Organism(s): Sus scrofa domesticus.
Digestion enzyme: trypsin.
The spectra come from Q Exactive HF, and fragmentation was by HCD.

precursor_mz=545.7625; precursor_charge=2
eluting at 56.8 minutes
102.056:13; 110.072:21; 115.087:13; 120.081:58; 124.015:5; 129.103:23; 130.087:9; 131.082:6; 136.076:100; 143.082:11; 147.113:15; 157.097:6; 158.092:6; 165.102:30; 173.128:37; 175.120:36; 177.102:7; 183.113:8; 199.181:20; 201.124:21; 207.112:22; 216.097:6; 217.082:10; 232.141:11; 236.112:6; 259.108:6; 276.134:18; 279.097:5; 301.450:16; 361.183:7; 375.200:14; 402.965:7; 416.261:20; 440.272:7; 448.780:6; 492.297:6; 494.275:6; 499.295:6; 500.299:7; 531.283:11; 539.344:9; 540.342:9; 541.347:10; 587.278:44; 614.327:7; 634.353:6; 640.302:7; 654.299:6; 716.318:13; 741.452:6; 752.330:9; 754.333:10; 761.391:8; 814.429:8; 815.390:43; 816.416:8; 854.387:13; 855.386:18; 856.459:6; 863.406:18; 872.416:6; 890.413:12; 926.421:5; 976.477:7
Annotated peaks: y(1) at 175.120, y(2) at 232.141, y(3) at 361.183, y(5) at 587.278, y(6) at 716.318, y(7) at 815.390, b(2) at 276.134, b(3) at 375.200, y(1)-NH3 at 158.092, y(8)-NH3 at 926.421, b(2)-NH3 at 259.108, Imm-E at 102.056, Imm-F at 120.081
Peptide candidates:
1. FQVEPEEGR (very strong)
Theoretical neutral mass: 1089.5091 Da
Mass error: +1.2 ppm
Share of listed intensity explained: 30%
Bonds covered: 6 of 8
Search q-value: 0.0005
Precursor neutral mass: 1089.510 Da